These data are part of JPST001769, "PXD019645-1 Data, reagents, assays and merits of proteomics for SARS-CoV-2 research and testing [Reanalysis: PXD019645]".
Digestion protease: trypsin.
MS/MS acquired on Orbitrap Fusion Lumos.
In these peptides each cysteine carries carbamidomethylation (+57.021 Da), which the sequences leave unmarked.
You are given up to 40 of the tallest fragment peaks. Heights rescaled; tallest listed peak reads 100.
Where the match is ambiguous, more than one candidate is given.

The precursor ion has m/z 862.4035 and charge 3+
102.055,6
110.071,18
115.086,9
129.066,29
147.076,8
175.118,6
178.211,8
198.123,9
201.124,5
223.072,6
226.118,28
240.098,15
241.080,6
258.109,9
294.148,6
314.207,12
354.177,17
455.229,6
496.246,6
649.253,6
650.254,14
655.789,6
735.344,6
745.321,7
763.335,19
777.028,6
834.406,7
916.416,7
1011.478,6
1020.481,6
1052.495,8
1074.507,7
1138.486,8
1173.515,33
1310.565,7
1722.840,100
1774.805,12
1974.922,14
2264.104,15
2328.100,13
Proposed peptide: EQPQQTVIADHSLSASHMETTM[Oxidation]K 90%
PTMs: oxidation on M22; Molecular formula: C106H173N31O40S2; Theoretical neutral mass: 2584.1898 Da; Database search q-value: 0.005
Peaks accounted for:
- 102.055: a1
- 110.071: Imm-H
- 240.098: b2-18
- 241.080: b2-17
- 258.109: b2
- 294.148: y2
- 314.207: TVI internal
- 354.177: QPQ internal
- 496.246: y4
- 916.416: y8-64
- 1138.486: y10
- 1774.805: y16
- 1974.922: y18
- 2264.104: y21-64
- 2328.100: y21